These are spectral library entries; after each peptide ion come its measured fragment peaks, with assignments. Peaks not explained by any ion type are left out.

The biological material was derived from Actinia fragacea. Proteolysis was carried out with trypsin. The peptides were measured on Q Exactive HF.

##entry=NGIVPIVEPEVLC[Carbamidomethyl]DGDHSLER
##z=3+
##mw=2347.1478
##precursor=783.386
#mz;rel. int.;assignment
144.076;6;a2
169.133;4;int(VP-CO)
171.112;4;int(GI)
172.071;45;b2
175.118;9;y1
183.148;39;int(PI-CO)
197.128;7;int(VP)
201.123;5;int(SL)
211.143;39;int(PI)
213.159;4;int(IV)
227.102;7;int(EP)
229.117;5;int(VE)
257.160;15;a3
268.128;8;b3-NH3
285.154;100;b3
310.211;22;int(IVP)
326.170;6;int(VEP)
384.222;9;b4
409.279;4;int(VPIV)
439.253;36;int(PIVE)
641.332;17;y5
715.317;4;y12^2
763.844;37;y13^2
813.378;16;y7
819.360;6;y14-H2O^2
819.863;9;y14-H2O^2 isotope
828.365;6;y14^2
877.904;11;y15^2
928.405;7;y8
982.966;19;y17^2
1032.496;7;y18^2
1088.436;16;y9
1201.524;12;y10
1300.584;8;y11
1429.637;5;y12
1526.685;53;y13
1655.719;9;y14
1754.781;5;y15
Confidence: confident, 99%

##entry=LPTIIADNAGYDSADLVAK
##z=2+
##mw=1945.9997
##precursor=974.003
#mz;rel. int.;assignment
129.102;15;y1-H2O
130.086;6;y1-NH3
136.075;8;immonium Y
147.112;19;y1
171.112;7;int(VA)
181.096;8;int(PT-H2O)
183.149;18;a2
187.143;7;int(TI-CO)
199.106;20;int(PT)
200.139;7;y2-H2O
201.122;8;y2-NH3
211.143;23;b2
215.138;8;int(TI)
218.149;28;y2
284.196;7;a3
294.180;49;b3-H2O
312.190;74;b3
317.217;14;y3
328.183;6;int(DLV)
397.279;42;a4
407.264;27;b4-H2O
425.273;63;b4
430.300;17;y4
496.310;15;int(PTIIA)
510.364;32;a5
538.357;25;b5
545.325;9;y5
609.394;9;b6
611.339;7;int(PTIIAD)
616.361;7;y6
703.395;21;y7
724.420;12;b7
818.416;15;y8
909.502;8;b9
981.478;11;y9
1038.506;54;y10
1109.547;23;y11
1223.584;31;y12
1244.599;6;b12
1338.614;40;y13
1409.649;100;y14
1517.698;13;b15
1522.732;57;y15
1736.849;14;y17
Confidence: confident, 99%

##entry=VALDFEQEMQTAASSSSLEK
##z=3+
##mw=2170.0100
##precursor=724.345
#mz;rel. int.;assignment
101.071;23;immonium Q
102.055;9;immonium E
104.053;42;immonium M
120.080;22;immonium F
129.102;36;y1-H2O
130.086;7;y1-NH3
143.117;31;a2
145.096;8;int(TA-CO)
147.112;22;y1
155.081;7;int(TA-H2O)
171.112;51;b2
173.091;10;int(TA)
201.122;10;int(SL)
229.118;10;int(LD)
240.097;8;int(EQ-H2O)
258.107;14;int(EQ)
258.144;8;y2-H2O
260.106;8;int(MQ)
276.155;9;y2
277.117;7;int(FE)
284.196;8;b3
300.154;13;int(ALD)
389.238;8;y3
392.144;8;int(DFE)
399.222;17;b4
476.269;10;y4
546.291;11;b5
563.300;16;y5
650.333;27;y6
675.335;11;b6
737.364;66;y7
790.385;7;y8-H2O
803.391;11;b7
808.399;100;y8
879.437;44;y9
932.430;29;b8
980.485;44;y10
1108.539;9;y11
Confidence: confident, 99%

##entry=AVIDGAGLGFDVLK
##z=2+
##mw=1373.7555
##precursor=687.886
#mz;rel. int.;assignment
120.080;34;immonium F
129.102;40;y1-H2O
143.117;100;a2
147.112;20;y1
171.112;97;b2
201.123;23;int(ID-CO)
229.117;34;int(ID)
244.092;10;int(DGA)
260.196;16;y2
284.196;10;b3
286.138;21;int(IDG)
301.113;8;int(DGAG)
359.263;14;y3
474.289;11;y4
621.358;9;y5
678.379;47;y6
791.460;16;y7
848.484;66;y8
919.516;15;y9
976.541;52;y10
1091.567;97;y11
1204.651;35;y12
Confidence: confident, 99%

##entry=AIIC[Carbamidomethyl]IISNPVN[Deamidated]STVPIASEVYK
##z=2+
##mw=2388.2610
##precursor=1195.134
#mz;rel. int.;assignment
147.112;6;y1
157.132;5;a2
185.128;16;b2
246.126;12;int(IC[Carbamidomethyl]-CO)
274.120;28;int(IC[Carbamidomethyl])
282.179;5;int(PIA)
298.211;12;b3
310.174;8;y2
387.205;30;int(IIC[Carbamidomethyl])
458.240;46;b4
498.252;7;int(PIASE)
500.289;10;int(IIC[Carbamidomethyl]I)
538.283;8;y4
543.329;12;a5
571.323;43;b5
597.320;10;y11^2
625.315;18;y5
684.403;11;b6
696.352;18;y6
868.461;6;b8-NH3
906.487;100;y8
1005.549;12;y9
1106.601;8;y10
1308.662;42;y12
1504.781;94;y14
1618.817;12;y15
1619.822;13;y15 isotope
1705.851;20;y16
1818.938;7;y17
Confidence: fairly confident, 95%

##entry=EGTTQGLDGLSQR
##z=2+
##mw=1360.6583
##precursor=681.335
#mz;rel. int.;assignment
101.071;20;immonium Q
102.055;7;a1
175.118;18;y1
270.106;8;b3-H2O
371.154;11;b4-H2O
390.207;21;y3
503.292;8;y4
556.232;10;b6-H2O
560.312;38;y5
672.812;16;prec-NH3^2
675.337;43;y6
788.420;18;y7
845.442;100;y8
956.472;14;y9-NH3
973.499;21;y9
1074.548;14;y10
Confidence: confident, 99%